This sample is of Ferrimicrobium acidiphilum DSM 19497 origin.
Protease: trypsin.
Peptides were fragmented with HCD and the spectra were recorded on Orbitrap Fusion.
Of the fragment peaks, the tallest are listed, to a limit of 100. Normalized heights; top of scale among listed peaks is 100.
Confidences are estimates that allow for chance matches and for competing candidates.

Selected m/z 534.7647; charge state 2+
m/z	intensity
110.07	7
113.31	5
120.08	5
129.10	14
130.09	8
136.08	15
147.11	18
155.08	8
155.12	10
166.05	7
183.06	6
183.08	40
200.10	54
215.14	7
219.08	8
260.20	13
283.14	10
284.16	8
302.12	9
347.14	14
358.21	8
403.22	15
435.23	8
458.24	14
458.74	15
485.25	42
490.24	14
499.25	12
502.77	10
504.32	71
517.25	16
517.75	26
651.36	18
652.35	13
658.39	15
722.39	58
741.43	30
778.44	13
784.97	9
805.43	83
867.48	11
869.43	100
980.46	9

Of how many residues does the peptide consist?
9 residues.

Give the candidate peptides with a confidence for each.
AQM[+15.9949]AM[+15.9949]PFLK
Assignment confidence: high, 99%

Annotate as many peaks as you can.
120.08 → immonium F
129.10 → y1-H2O+
130.09 → y1-NH3+
147.11 → y1+
183.08 → b2-NH3+
200.10 → b2+
219.08 → internal M[+15.9949]A
260.20 → y2+
283.14 → b3-CH4SO+
347.14 → b3+
358.21 → internal PFL
499.25 → y8++
502.77 → precursor-CH4SO++
504.32 → y4+
651.36 → y5+
658.39 → y6-CH4SO+
722.39 → y6+
805.43 → y7-CH4SO+
869.43 → y7+
980.46 → y8-NH3+

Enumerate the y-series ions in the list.
y1, y2, y4, y5, y6, y7 and y8.

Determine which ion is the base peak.
Assignment for m/z 869.43: y7+, i.e. the last 7 residues (MAMPFLK), charge 1+.

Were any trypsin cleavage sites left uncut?
No.

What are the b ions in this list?
b2 and b3.